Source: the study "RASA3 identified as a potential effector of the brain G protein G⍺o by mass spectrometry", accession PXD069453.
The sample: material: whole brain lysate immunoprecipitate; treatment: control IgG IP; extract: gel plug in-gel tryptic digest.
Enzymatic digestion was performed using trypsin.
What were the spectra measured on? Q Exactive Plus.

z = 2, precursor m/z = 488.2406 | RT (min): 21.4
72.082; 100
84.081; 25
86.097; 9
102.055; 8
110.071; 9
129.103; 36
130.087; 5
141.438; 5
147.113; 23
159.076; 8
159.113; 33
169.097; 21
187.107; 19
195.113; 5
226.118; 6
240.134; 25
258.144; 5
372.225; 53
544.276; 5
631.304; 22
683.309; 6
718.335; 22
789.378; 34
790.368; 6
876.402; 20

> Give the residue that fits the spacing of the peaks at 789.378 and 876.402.
The gap comes to 87.024. The residue that fits is serine (S), residue mass 87.032.

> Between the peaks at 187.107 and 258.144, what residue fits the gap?
The spacing comes out at 71.037. That corresponds to alanine (A), residue mass 71.037.

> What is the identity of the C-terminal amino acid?
K (lysine).

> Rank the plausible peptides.
  VSASSGDPQK	confident, 99%

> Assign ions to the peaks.
imm V = 72.082; imm K-NH3 = 84.081; y1-H2O = 129.103; y1-NH3 = 130.087; y1 = 147.113; internal SA = 159.076; a2 = 159.113; b2-H2O = 169.097; b2 = 187.107; internal PQ = 226.118; b3-H2O = 240.134; b3 = 258.144; y3 = 372.225; y5 = 544.276; y6 = 631.304; b8-H2O = 683.309; y7 = 718.335; y8 = 789.378; y9 = 876.402